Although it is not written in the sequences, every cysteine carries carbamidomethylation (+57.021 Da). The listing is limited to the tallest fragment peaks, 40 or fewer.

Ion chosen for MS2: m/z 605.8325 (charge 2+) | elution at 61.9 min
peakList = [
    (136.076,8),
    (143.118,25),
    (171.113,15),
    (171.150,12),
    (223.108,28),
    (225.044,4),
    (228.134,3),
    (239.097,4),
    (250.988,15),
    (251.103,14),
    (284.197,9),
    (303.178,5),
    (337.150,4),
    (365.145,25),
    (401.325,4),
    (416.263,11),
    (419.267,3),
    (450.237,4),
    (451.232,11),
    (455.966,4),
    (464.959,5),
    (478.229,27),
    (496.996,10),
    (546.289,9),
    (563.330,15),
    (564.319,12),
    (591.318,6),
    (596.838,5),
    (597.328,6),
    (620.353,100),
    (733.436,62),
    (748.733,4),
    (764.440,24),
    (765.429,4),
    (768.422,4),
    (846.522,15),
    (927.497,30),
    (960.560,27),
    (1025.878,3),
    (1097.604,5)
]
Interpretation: SYNLLGFLQR
Conf.: confident
Precursor mass error: -0.1 ppm | Share of listed intensity explained: 69% | Protein match: Interferon beta (IFNB1, P01574) | Order taken from the database: S1-Y2, Q9-R10
Ions assigned: {"136.076": "Imm-Y", "143.118": "internal LG-CO", "171.113": "internal LG", "223.108": "a2", "228.134": "internal NL", "251.103": "b2", "284.197": "internal LLG", "303.178": "y2", "337.150": "a3", "365.145": "b3", "416.263": "y3", "450.237": "a4", "478.229": "b4", "563.330": "y4", "591.318": "b5", "620.353": "y5", "733.436": "y6", "846.522": "y7", "960.560": "y8"}

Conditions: The analysed material came from Homo sapiens. Precursor fragmentation: HCD.